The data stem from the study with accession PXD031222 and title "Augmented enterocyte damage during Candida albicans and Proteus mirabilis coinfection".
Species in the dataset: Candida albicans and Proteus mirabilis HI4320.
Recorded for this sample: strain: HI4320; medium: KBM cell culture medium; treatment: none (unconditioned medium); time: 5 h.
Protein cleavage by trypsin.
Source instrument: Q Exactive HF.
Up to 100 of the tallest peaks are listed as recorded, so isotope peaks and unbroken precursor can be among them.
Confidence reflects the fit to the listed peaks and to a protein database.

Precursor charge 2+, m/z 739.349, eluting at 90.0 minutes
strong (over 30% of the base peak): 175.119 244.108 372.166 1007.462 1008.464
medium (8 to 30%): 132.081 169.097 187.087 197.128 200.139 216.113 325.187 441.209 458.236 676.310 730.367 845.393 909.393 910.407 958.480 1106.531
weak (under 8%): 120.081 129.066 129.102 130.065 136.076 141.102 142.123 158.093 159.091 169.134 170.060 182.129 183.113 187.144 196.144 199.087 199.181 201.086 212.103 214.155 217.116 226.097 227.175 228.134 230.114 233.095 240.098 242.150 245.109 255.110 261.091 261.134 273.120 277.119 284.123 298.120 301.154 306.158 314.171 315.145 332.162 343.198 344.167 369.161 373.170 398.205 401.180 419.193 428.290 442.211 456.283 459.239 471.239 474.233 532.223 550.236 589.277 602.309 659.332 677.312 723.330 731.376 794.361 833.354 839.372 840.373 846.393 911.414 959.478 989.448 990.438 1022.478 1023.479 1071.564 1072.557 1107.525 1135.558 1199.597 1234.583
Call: GWQVPAYSMPADR
Confidence: confident, 99%
Other contenders: n/a
Modifications: none; Formula: C66H96N18O19S; Explained intensity: 65%; Backbone bonds with an ion: 9 of 12; Protein: Glutamate decarboxylase (gadB, B4EWN7); Position in protein: 398-410
Peak assignments:
| m/z | ion |
|---|---|
| 175.119 | y1 |
| 458.236 | y4 |
| 589.277 | y5 |
| 676.310 | y6 |
| 839.372 | y7 |
| 910.407 | y8 |
| 1007.462 | y9 |
| 1106.531 | y10 |
| 1234.583 | y11 |
| 244.108 | b2 |
| 372.166 | b3 |
| 471.239 | b4 |
| 158.093 | y1-NH3 |
| 273.120 | y2-NH3 |
| 441.209 | y4-NH3 |
| 989.448 | y9-H2O |
| 990.438 | y9-NH3 |
| 226.097 | b2-H2O |
| 216.113 | a2 |
| 141.102 | PA-CO internal |
| 169.097 | PA internal |
| 169.134 | VP-CO internal |
| 197.128 | VP internal |
| 200.139 | QV-CO internal |
| 228.134 | QV internal |
| 284.123 | PAD internal |
| 315.145 | WQ internal |
| 325.187 | QVP internal |
| 332.162 | PAY internal |
| 419.193 | PAYS internal |
| 550.236 | PAYSM internal |
| 136.076 | imm Y |
| 159.091 | imm W |
| 217.116 | a2 M+1 |
| 245.109 | b2 M+1 |
| 373.170 | b3 M+1 |
| 442.211 | y4-NH3 M+1 |
| 459.239 | y4 M+1 |
| 677.312 | y6 M+1 |
| 840.373 | y7 M+1 |
| 911.414 | y8 M+1 |
| 1008.464 | y9 M+1 |
| 1107.525 | y10 M+1 |
Probably mixed in: LTQLLDAGM[Oxidation]NVMR, charge 2, m/z 739.38; its peaks: y2 306.158, b3 343.198, b4 456.283, y6 723.330, y7 794.361, y8 909.393, y9 1022.478, y10 1135.558